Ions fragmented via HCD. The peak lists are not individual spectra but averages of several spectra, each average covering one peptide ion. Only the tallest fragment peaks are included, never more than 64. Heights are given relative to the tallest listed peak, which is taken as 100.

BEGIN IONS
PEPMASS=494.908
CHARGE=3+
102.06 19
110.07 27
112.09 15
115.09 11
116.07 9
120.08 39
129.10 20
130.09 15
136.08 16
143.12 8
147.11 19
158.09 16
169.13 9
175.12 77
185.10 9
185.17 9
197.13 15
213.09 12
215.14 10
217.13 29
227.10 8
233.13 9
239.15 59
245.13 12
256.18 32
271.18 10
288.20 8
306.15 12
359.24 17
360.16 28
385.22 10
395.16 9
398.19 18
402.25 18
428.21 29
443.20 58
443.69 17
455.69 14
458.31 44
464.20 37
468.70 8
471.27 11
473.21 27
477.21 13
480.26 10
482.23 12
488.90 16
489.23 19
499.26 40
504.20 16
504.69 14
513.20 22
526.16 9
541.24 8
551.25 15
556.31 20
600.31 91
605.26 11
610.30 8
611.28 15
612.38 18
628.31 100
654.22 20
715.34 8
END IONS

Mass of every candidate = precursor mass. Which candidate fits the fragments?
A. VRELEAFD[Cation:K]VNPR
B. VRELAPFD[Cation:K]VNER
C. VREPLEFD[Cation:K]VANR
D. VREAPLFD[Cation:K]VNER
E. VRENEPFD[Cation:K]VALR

E = VRENEPFD[Cation:K]VALR.

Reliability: firm, 99%
What each peak is: 102.06 [immonium E], 112.09 [immonium R-NH3], 120.08 [b_2-NH3^2], 158.09 [y_1-NH3], 175.12 [y_1], 217.13 [int PF-CO], 227.10 [int EP], 239.15 [b_2-NH3], 245.13 [int PF], 256.18 [b_2], 271.18 [y_2-NH3], 288.20 [y_2], 306.15 [y_5^2], 359.24 [y_3], 385.22 [b_3], 428.21 [y_7^2], 458.31 [y_4], 471.27 [a_4], 482.23 [b_4-NH3], 488.90 [precursor-H2O^3], 489.23 [precursor-NH3^3], 499.26 [b_4], 504.20 [b_8-H2O^2], 504.69 [b_8-NH3^2], 513.20 [b_8^2], 541.24 [y_9-NH3^2], 600.31 [a_5], 605.26 [y_10-H2O^2], 610.30 [b_5-H2O], 628.31 [b_5]